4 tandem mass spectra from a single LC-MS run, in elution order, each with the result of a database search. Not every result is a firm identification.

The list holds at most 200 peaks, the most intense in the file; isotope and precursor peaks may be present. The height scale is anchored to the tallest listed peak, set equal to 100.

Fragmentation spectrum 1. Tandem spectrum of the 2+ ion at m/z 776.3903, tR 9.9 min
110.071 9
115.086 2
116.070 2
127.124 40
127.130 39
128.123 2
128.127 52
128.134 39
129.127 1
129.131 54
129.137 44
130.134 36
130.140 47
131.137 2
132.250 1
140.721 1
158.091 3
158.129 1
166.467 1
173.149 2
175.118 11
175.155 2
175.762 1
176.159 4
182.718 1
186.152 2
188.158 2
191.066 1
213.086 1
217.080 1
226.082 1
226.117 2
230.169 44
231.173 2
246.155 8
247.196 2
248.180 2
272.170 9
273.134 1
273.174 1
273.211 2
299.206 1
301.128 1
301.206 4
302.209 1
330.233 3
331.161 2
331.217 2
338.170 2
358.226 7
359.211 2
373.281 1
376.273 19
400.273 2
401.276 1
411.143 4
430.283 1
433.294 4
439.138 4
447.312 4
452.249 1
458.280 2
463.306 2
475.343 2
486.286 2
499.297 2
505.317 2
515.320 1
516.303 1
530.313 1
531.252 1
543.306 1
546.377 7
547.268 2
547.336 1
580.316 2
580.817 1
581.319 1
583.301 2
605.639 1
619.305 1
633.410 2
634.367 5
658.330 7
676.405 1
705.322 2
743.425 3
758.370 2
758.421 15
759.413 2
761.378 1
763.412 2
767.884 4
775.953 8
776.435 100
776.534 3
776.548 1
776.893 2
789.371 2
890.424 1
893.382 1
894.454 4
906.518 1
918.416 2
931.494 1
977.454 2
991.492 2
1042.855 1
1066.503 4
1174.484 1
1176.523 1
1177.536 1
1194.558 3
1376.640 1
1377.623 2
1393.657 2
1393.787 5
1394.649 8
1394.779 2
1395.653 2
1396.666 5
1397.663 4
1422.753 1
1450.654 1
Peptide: [+229.1629]-QQGDMESNGK[+229.1629] (0.99)
Calculated monoisotopic mass: 1550.7765 Da
Error: -6.7 ppm
Explained intensity: 60%
Termini: one end was not made by the enzyme
Interpreted peaks: reporter ion = 127.124; reporter ion = 127.130; reporter ion = 128.123; reporter ion = 128.127; reporter ion = 128.134; reporter ion = 129.127; reporter ion = 129.131; reporter ion = 129.137; reporter ion = 130.134; reporter ion = 130.140; reporter ion = 131.137; whole tag = 230.169; whole tag M+1 = 231.173; a1 = 330.233; b1 = 358.226; y1 = 376.273; y2 = 433.294; b2 = 486.286; y3-NH3 = 530.313; b3 = 543.306; y3 = 547.336; y4 = 634.367; b4 = 658.330; a5 = 761.378; y5 = 763.412; p-NH3^2 = 767.884; b5 = 789.371; a6 = 890.424; y6 = 894.454; b6 = 918.416; y8 = 1066.503; b9 = 1176.523; y9-NH3 = 1177.536; y9 = 1194.558

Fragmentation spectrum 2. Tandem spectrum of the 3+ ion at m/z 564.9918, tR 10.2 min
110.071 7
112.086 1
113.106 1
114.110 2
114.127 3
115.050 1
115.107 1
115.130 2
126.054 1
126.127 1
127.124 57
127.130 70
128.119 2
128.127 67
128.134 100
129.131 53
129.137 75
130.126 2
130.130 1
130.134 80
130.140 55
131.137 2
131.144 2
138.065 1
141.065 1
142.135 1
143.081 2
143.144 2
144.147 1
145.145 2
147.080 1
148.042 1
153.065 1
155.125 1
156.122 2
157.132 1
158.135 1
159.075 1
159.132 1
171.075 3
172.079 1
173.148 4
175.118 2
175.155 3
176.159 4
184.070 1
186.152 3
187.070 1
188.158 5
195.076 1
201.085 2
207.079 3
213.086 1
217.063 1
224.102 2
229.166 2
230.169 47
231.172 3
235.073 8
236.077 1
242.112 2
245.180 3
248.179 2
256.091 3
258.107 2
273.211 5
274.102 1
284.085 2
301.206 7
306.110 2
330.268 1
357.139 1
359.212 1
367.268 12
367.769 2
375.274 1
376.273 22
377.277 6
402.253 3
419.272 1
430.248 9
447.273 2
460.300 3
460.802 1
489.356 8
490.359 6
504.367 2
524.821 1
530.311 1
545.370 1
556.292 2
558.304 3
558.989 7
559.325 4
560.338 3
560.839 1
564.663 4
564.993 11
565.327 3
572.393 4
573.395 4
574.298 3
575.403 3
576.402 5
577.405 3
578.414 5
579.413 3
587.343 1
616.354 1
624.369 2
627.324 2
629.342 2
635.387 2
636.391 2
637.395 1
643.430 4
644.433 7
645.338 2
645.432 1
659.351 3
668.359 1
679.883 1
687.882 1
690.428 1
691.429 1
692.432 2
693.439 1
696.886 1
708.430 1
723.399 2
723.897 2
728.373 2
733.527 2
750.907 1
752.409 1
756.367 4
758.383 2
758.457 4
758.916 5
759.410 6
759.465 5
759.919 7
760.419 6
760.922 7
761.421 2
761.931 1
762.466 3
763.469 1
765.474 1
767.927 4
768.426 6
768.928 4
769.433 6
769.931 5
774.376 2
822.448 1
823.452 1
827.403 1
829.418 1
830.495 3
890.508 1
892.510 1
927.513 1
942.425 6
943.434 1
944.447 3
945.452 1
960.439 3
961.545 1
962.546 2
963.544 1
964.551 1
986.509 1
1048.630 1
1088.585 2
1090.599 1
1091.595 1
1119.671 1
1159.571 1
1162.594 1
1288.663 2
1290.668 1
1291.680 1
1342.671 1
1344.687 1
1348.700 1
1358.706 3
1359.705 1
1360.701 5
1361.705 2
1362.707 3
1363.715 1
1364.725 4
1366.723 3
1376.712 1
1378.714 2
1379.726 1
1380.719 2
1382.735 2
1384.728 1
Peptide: [+229.1629]-AEGSP[+15.9949]SEGK[+229.1629]K[+229.1629] (0.55)
Interpreted peaks: reporter ion = 126.127; reporter ion = 127.124; reporter ion = 127.130; reporter ion = 128.127; reporter ion = 128.134; reporter ion = 129.131; reporter ion = 129.137; reporter ion = 130.130; reporter ion = 130.134; reporter ion = 130.140; reporter ion = 131.137; reporter ion = 131.144; whole tag = 230.169; whole tag M+1 = 231.172; int(EGS-H2O) = 256.091; int(GSP[+15.9949]) = 258.107; a1 = 273.211; int(EGS) = 274.102; b1 = 301.206; y2^2 = 367.268; y2^2 M+1 = 367.769; y1 = 376.273; y1 M+1 = 377.277; a2 = 402.253; b2 = 430.248; y4^2 = 460.300; y4^2 M+1 = 460.802; b4-H2O = 556.292; p-H2O^3 = 558.989; p-H2O^3 M+1 = 559.325; y6^2 = 560.338; y6^2 M+1 = 560.839; p^3 = 564.993; p^3 M+1 = 565.327; b4 = 574.298; b9^2 = 659.351; y9-H2O^2 = 687.882; y9^2 = 696.886; y2 = 733.527; b6-H2O = 756.367; b6 = 774.376; b8-H2O = 942.425; b8-H2O M+1 = 943.434; b8 = 960.439; y6 = 1119.671

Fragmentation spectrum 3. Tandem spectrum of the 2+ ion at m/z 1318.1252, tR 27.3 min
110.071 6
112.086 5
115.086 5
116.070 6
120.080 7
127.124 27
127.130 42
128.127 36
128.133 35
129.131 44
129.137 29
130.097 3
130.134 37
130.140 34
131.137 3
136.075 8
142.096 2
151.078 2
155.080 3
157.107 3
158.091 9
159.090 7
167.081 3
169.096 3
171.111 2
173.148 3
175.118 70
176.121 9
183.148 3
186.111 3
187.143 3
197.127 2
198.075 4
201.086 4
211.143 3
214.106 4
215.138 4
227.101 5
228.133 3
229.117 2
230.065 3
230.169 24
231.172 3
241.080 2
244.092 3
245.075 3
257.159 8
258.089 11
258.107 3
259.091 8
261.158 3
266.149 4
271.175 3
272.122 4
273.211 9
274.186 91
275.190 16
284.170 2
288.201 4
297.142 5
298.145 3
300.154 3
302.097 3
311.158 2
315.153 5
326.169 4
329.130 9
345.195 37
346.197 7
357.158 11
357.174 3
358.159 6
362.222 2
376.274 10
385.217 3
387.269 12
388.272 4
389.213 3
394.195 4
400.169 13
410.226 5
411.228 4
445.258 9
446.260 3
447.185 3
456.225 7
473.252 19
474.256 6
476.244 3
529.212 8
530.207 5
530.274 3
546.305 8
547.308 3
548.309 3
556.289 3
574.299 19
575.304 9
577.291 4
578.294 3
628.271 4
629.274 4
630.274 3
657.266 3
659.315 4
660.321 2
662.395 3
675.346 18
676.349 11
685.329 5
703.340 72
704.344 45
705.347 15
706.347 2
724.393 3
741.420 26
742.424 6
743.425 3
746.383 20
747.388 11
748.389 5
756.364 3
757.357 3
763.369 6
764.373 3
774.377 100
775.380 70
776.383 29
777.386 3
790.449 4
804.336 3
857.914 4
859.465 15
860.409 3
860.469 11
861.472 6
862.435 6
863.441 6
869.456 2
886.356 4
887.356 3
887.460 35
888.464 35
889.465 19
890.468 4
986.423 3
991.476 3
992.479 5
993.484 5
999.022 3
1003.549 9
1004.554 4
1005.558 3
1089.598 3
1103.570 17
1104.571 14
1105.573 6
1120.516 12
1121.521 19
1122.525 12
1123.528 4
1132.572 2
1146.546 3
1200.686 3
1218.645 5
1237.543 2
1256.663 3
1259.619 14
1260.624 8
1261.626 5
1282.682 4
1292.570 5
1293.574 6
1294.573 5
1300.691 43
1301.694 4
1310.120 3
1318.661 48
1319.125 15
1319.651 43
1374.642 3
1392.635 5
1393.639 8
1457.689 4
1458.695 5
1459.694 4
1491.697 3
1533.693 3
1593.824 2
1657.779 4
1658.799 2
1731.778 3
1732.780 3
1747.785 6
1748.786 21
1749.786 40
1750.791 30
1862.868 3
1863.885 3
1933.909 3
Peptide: [+229.1629]-DQTEAIPC[+57.0215]VVGDEEVWTSDVR picked at isotope +1 (0.99)
Calculated monoisotopic mass: 2633.2482 Da
Explained intensity: 71%
Interpreted peaks: R-NH3 immonium = 112.086; reporter ion = 127.124; reporter ion = 127.130; reporter ion = 128.127; reporter ion = 128.133; reporter ion = 129.131; reporter ion = 129.137; reporter ion = 130.134; reporter ion = 130.140; reporter ion = 131.137; y1-H2O = 157.107; y1-NH3 = 158.091; W immonium = 159.090; y1 = 175.118; y1 M+1 = 176.121; int(IP-CO) = 183.148; int(EA) = 201.086; int(IP) = 211.143; int(EV) = 229.117; whole tag = 230.169; whole tag M+1 = 231.172; int(EE-H2O) = 241.080; int(DE) = 245.075; y2-NH3 = 257.159; int(PC[+57.0215]) = 258.089; int(EE) = 259.091; int(VGD) = 272.122; y2 = 274.186; y2 M+1 = 275.190; int(GDE) = 302.097; b1 = 345.195; b1 M+1 = 346.197; int(PC[+57.0215]V) = 357.158; int(EEV) = 358.159; y3 = 389.213; a2 = 445.258; a2 M+1 = 446.260; b2-NH3 = 456.225; b2 = 473.252; b2 M+1 = 474.256; y4 = 476.244; a3 = 546.305; a3 M+1 = 547.308; b3-H2O = 556.289; b3 = 574.299; b3 M+1 = 575.304; y5 = 577.291; y5 M+1 = 578.294; int(PC[+57.0215]VVGD) = 628.271; int(PC[+57.0215]VVGD) M+1 = 629.274; int(PC[+57.0215]VVGD) M+2 = 630.274; a4 = 675.346; a4 M+1 = 676.349; b4-H2O = 685.329; b4 = 703.340; b4 M+1 = 704.344; b4 M+2 = 705.347; b4 M+3 = 706.347; a5 = 746.383; a5 M+1 = 747.388; a5 M+2 = 748.389; b5-H2O = 756.364; b5-NH3 = 757.357; y6 = 763.369; y6 M+1 = 764.373; b5 = 774.377; b5 M+1 = 775.380; b5 M+2 = 776.383; b5 M+3 = 777.386; a6 = 859.465; a6 M+1 = 860.469; a6 M+2 = 861.472; y7 = 862.435; y7 M+1 = 863.441; b6-H2O = 869.456; b6 = 887.460; b6 M+1 = 888.464; b6 M+2 = 889.465; b6 M+3 = 890.468; y8 = 991.476; y8 M+1 = 992.479; y8 M+2 = 993.484; y9 = 1120.516; y9 M+1 = 1121.521; y9 M+2 = 1122.525; y9 M+3 = 1123.528; y11 = 1292.570; y11 M+1 = 1293.574; y11 M+2 = 1294.573; y15 = 1747.785; y15 M+1 = 1748.786; y15 M+2 = 1749.786; y15 M+3 = 1750.791

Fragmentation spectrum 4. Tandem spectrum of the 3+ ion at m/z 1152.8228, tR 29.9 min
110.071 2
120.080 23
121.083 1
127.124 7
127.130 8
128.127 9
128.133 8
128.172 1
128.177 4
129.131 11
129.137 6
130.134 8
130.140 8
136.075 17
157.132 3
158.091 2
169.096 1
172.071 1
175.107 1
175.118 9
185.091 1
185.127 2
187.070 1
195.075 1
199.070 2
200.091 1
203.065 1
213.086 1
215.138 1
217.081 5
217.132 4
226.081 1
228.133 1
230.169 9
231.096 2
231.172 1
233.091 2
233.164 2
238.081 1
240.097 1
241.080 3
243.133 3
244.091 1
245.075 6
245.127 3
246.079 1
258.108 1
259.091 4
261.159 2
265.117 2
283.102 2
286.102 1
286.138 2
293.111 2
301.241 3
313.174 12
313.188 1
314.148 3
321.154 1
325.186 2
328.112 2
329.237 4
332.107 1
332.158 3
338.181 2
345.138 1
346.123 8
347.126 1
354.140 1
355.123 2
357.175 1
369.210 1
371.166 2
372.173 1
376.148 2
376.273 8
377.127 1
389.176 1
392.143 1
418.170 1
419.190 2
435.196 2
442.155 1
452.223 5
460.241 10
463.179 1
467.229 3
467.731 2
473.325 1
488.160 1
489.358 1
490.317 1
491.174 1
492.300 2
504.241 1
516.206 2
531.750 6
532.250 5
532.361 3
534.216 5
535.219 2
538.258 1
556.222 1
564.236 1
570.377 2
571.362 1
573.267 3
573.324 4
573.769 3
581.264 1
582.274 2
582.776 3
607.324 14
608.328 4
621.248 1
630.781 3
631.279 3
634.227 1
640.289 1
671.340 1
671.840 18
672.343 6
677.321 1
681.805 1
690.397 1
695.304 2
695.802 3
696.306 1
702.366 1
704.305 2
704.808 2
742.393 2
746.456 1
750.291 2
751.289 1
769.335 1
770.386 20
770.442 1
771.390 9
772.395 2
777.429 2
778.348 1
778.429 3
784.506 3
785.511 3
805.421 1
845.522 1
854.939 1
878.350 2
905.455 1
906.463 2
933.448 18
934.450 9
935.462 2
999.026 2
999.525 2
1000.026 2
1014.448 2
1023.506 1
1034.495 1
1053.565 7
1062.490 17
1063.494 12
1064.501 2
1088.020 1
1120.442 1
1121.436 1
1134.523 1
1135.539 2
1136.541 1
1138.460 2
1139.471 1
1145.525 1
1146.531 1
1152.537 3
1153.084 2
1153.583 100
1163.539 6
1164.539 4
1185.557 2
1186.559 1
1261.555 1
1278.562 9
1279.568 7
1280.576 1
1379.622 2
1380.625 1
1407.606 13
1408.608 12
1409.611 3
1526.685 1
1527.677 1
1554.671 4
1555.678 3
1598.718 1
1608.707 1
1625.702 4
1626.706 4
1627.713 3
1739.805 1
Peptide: [+229.1629]-VYDYYETDEFAIEEYSAPFSSDSEQGNA picked at isotope +1 (0.90)
Calculated monoisotopic mass: 3454.4728 Da
Explained intensity: 48%
Interpreted peaks: F immonium = 120.080; F immonium M+1 = 121.083; reporter ion = 127.124; reporter ion = 127.130; reporter ion = 128.127; reporter ion = 128.133; reporter ion = 129.131; reporter ion = 129.137; reporter ion = 130.134; reporter ion = 130.140; Y immonium = 136.075; y2-NH3 = 187.070; whole tag = 230.169; whole tag M+1 = 231.172; y3-NH3 = 244.091; a1 = 301.241; int(PFS-H2O) = 314.148; int(ETD-H2O) = 328.112; b1 = 329.237; int(DSE) = 332.107; int(PFS) = 332.158; int(SEQ) = 345.138; int(ETD) = 346.123; int(ETD) M+1 = 347.126; y4-H2O = 371.166; int(IEE) = 372.173; int(SSDS) = 377.127; y4 = 389.176; int(DEF) = 392.143; int(YSAP) = 419.190; int(YDY) = 442.155; int(DEFA) = 463.179; b2 = 492.300; int(PFSSD) = 534.216; int(PFSSD) M+1 = 535.219; b3 = 607.324; b3 M+1 = 608.328; int(PFSSDS) = 621.248; a4 = 742.393; b4 = 770.386; b4 M+1 = 771.390; b4 M+2 = 772.395; a5 = 905.455; a5 M+1 = 906.463; b5 = 933.448; b5 M+1 = 934.450; a6 = 1034.495; b6 = 1062.490; b6 M+1 = 1063.494; b6 M+2 = 1064.501; y11-H2O = 1120.442; y11-NH3 = 1121.436; a7 = 1135.539; a7 M+1 = 1136.541; y11 = 1138.460; y11 M+1 = 1139.471; b7-H2O = 1145.525; b7-H2O M+1 = 1146.531; b7 = 1163.539; b7 M+1 = 1164.539; b8 = 1278.562; b8 M+1 = 1279.568; b8 M+2 = 1280.576; b9 = 1407.606; b9 M+1 = 1408.608; b9 M+2 = 1409.611; a10 = 1526.685; a10 M+1 = 1527.677; b10 = 1554.671; b10 M+1 = 1555.678; b11 = 1625.702; b11 M+1 = 1626.706; b11 M+2 = 1627.713

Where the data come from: They suggest casein labelled with tandem mass tags (TMT) and measured in four runs, possibly as a method or standard test. Digestion was done with trypsin. The fragments were produced by HCD.